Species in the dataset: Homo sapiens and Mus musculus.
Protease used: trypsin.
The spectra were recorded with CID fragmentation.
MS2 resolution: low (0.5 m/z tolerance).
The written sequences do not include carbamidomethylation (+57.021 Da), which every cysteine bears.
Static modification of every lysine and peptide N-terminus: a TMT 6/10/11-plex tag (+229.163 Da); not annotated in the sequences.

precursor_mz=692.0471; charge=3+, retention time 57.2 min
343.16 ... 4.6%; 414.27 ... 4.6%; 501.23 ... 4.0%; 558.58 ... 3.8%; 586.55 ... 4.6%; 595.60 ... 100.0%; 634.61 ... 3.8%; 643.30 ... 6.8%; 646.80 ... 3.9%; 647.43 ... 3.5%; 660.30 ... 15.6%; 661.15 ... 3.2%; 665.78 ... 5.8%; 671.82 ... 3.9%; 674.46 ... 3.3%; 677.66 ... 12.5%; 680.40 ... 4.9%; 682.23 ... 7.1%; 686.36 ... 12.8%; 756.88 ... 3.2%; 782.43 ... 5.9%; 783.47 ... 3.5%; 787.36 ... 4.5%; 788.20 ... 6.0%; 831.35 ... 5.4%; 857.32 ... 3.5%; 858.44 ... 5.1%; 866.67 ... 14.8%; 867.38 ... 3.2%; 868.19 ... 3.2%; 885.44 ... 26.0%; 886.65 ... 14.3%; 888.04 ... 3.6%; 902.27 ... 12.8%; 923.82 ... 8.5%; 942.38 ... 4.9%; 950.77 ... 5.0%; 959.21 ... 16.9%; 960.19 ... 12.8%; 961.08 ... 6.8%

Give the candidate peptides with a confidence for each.
LASPSAEGPPRPSPGTAPR (almost certain)

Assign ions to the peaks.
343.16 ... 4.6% [unassigned]; 414.27 ... 4.6% [b(2)]; 501.23 ... 4.0% [unassigned]; 558.58 ... 3.8% [unassigned]; 586.55 ... 4.6% [unassigned]; 595.60 ... 100.0% [y(12)^2]; 634.61 ... 3.8% [unassigned]; 643.30 ... 6.8% [unassigned]; 646.80 ... 3.9% [b(11)^2]; 647.43 ... 3.5% [unassigned]; 660.30 ... 15.6% [y(13)^2]; 661.15 ... 3.2% [unassigned]; 665.78 ... 5.8% [unassigned]; 671.82 ... 3.9% [unassigned]; 674.46 ... 3.3% [unassigned]; 677.66 ... 12.5% [unassigned]; 680.40 ... 4.9% [unassigned]; 682.23 ... 7.1% [unassigned]; 686.36 ... 12.8% [unassigned]; 756.88 ... 3.2% [unassigned]; 782.43 ... 5.9% [y(8)]; 783.47 ... 3.5% [y(8)+i]; 787.36 ... 4.5% [unassigned]; 788.20 ... 6.0% [unassigned]; 831.35 ... 5.4% [unassigned]; 857.32 ... 3.5% [unassigned]; 858.44 ... 5.1% [unassigned]; 866.67 ... 14.8% [b(16)^2 or y(18)^2]; 867.38 ... 3.2% [unassigned]; 868.19 ... 3.2% [unassigned]; 885.44 ... 26.0% [b(7)]; 886.65 ... 14.3% [unassigned]; 888.04 ... 3.6% [unassigned]; 902.27 ... 12.8% [b(17)^2]; 923.82 ... 8.5% [unassigned]; 942.38 ... 4.9% [b(8)]; 950.77 ... 5.0% [unassigned]; 959.21 ... 16.9% [unassigned]; 960.19 ... 12.8% [unassigned]; 961.08 ... 6.8% [unassigned]